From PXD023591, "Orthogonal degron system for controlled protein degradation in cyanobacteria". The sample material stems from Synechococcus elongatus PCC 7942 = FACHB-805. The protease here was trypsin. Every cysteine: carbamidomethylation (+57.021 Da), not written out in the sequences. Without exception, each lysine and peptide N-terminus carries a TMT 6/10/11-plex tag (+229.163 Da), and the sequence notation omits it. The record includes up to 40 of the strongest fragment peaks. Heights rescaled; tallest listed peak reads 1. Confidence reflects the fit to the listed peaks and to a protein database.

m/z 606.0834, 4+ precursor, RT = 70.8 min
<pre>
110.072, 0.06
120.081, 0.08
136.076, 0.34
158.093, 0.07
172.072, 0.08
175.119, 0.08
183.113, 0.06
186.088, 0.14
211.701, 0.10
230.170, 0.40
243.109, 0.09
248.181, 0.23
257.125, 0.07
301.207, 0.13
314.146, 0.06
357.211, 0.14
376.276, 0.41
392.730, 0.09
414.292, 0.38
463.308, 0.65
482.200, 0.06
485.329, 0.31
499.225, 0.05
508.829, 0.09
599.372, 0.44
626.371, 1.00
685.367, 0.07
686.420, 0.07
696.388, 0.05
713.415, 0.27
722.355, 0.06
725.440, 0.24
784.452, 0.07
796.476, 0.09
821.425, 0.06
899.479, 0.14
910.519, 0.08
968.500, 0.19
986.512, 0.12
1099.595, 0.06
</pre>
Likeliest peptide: ALANNADSLVNGAANAVYSK
Match probability: 0.99
Modified residues: only the fixed ones; Calculated monoisotopic mass: 2420.3065 Da; Bonds covered: 15 of 19; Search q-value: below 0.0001; Measured neutral mass: 2420.304 Da
Fragment assignments: {"136.08": "immonium Y", "158.09": "AN-28 internal", "172.07": "NG internal", "186.09": "AN internal", "230.17": "whole tag", "243.11": "NGA internal", "257.13": "AAN internal", "301.21": "b1", "314.15": "NGAA internal", "376.28": "y1", "414.29": "b2", "463.31": "y2", "485.33": "b3", "599.37": "b4", "626.37": "y3", "696.39": "b5-17", "713.42": "b5", "725.44": "y4", "784.45": "b6", "796.48": "y5", "899.48": "b7", "910.52": "y6", "968.50": "b8-18", "986.51": "b8", "1099.60": "b9"}